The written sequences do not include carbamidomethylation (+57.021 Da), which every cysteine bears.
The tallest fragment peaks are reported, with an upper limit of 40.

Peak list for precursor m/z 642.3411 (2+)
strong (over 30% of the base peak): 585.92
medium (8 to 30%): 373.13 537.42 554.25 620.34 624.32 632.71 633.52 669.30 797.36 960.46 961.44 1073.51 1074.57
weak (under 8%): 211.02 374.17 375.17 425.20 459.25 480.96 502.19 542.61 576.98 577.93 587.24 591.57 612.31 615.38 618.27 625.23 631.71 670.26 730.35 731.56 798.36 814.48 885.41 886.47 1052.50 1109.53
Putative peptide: IPIYQDEHLR
Reliability: very strong
Modifications: none
Elemental formula: C58H90N16O17
Calculated monoisotopic mass: 1282.6670 Da
Error: +0.5 ppm
Share of listed intensity explained: 72%
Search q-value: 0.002
Taxon: Thermaerobacillus caldiproteolyticus
Precursor neutral mass: 1282.668 Da
Residues the ladder does not order: H8-L9
Peak assignments: 211.02 is b2, 425.20 is y3, 459.25 is a4, 537.42 is y8^2+, 554.25 is y4, 585.92 is y9^2+, 587.24 is a5, 615.38 is b5, 633.52 is p-H2O^2+, 669.30 is y5, 670.26 is y5 M+1, 730.35 is b6, 797.36 is y6, 798.36 is y6 M+1, 960.46 is y7, 961.44 is y7 M+1, 1073.51 is y8, 1074.57 is y8 M+1, 1109.53 is b9

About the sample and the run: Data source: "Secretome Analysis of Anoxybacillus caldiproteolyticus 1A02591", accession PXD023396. Sampled organism(s): Thermaerobacillus caldiproteolyticus. Experimental condition: strain: 1A02591; material: culture supernatant (secretome); medium: casein medium (0.3% casein, 0.2% yeast extract, artificial seawater, pH 7.5); time: 12 h growth at 55°C; extract: TCA/acetone precipitated proteins, trypsin digest; genome: JAEILW000000000. Proteolysis was carried out with trypsin. Fragment spectra were generated by CID and measured on LTQ Orbitrap Elite. Fragments were measured at unit resolution, so match them within 0.5 m/z.